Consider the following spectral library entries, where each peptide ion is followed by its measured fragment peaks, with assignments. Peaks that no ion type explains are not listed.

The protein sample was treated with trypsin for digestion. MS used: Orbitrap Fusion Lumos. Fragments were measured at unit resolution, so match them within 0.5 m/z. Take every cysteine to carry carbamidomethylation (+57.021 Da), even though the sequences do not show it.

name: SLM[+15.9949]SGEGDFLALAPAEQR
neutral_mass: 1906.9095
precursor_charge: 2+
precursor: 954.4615
masses: [173.17, 201.09, 303.22, 320.21, 330.19, 348.17, 503.26, 583.29, 593.21, 600.34, 601.36, 654.31, 671.31, 672.37, 784.39, 785.34, 855.47, 945.55, 968.53, 1115.61, 1287.65]
heights: [998, 1276, 2269, 857, 1499, 951, 778, 940, 915, 10000, 969, 741, 7285, 839, 2766, 699, 5625, 720, 2380, 1738, 1980]
ion: ["a2", "b2", "y2", "a3", "b3-H2O", "b3", "y4", "y5-NH3", "a6", "y5", "y5 isotope", "y6-NH3", "y6", "y6 isotope", "y7", "y7 isotope", "y8", "precursor-H2O 2+", "y9", "y10", "y12"]
Confidence: secure, 99%

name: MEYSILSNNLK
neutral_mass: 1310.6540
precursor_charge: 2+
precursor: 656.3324
masses: [129.13, 136.14, 147.17, 233.17, 243.18, 261.13, 357.27, 374.30, 424.25, 488.32, 493.28, 575.36, 624.44, 647.29, 688.45, 801.51, 888.50, 1051.57]
heights: [4989, 6674, 2919, 8026, 2052, 10000, 2395, 2845, 2825, 2175, 3201, 5789, 2180, 2117, 7641, 3954, 5379, 5093]
ion: ["y1-H2O", "immonium Y", "y1", "a2", "y2-NH3 or b2-H2O", "b2", "y3-NH3", "y3", "b3", "y4", "b4-H2O", "y5", "b5", "precursor-H2O 2+", "y6", "y7", "y8", "y9"]
Confidence: secure, 99%

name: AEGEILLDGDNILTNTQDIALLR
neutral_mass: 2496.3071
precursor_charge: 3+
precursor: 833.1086
masses: [173.12, 175.23, 201.21, 258.13, 288.24, 387.21, 401.26, 472.30, 473.36, 500.29, 585.37, 586.36, 613.37, 700.44, 701.44, 828.48, 829.40, 929.55, 930.53, 1026.57, 1043.53, 1044.53, 1127.56, 1128.61, 1144.56, 1145.52, 1240.57, 1257.70]
heights: [4482, 5415, 9531, 2944, 4353, 6899, 4351, 8960, 2654, 4087, 10000, 2664, 4856, 7114, 3328, 6250, 3035, 4519, 3140, 2773, 6382, 2893, 6304, 3120, 8154, 4265, 3625, 2554]
ion: ["a2", "y1", "b2 or y3 2+", "b3", "y2", "b4", "y3", "y4", "y4 isotope", "b5", "y5", "y5 isotope", "b6", "y6", "y6 isotope", "y7", "y7 isotope", "y8", "y8 isotope", "y9-NH3", "y9", "y9 isotope", "b11", "b11 isotope", "y10", "y10 isotope", "b12", "y11"]
Confidence: secure, 99%

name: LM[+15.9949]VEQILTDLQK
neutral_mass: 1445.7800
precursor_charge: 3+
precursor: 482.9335
masses: [147.15, 261.20, 275.26, 342.25, 360.23, 370.26, 388.29, 489.27, 503.25, 604.33, 605.35, 617.32, 618.29, 717.41, 718.39, 730.38]
heights: [1377, 5210, 2230, 1525, 2947, 10000, 2634, 2659, 2184, 9512, 3757, 7031, 2416, 4739, 2817, 1752]
ion: ["y1", "b2", "y2", "b3-H2O", "b3", "y3-H2O", "y3", "b4", "y4", "y5", "y5 isotope", "b5", "b5 isotope", "y6", "y6 isotope", "b6"]
Confidence: secure, 99%